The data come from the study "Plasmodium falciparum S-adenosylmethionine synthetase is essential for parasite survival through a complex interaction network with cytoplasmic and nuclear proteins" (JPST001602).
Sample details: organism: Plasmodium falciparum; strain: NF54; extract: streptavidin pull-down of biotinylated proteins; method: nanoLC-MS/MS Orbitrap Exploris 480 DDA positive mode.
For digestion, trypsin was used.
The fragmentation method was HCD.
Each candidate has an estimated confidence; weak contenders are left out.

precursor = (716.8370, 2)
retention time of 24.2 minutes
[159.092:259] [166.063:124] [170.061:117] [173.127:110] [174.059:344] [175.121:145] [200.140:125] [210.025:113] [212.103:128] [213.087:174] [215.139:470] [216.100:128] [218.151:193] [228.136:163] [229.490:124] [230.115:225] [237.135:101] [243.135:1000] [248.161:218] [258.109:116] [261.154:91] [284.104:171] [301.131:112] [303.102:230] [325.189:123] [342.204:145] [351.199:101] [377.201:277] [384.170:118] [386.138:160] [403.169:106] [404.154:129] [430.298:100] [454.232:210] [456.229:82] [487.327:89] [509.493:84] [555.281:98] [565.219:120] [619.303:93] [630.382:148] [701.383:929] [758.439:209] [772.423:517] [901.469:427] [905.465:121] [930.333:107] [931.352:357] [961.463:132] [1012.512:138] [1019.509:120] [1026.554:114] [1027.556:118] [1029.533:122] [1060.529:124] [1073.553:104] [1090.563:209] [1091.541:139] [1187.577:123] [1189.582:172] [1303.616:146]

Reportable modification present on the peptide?
Yes, it bears acetylation on the N-terminus.

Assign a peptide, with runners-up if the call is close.
(ac)-METQEAPNIETK [99%]

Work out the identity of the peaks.
174.06 [b1]; 248.16 [y2]; 303.10 [b2]; 325.19 [internal PNI]; 351.20 [y6++]; 377.20 [y3]; 386.14 [b3-H2O]; 404.15 [b3]; 454.23 [internal PNIE]; 555.28 [internal PNIET]; 701.38 [y6]; 772.42 [y7]; 901.47 [y8]; 1012.51 [y9-NH3]; 1029.53 [y9]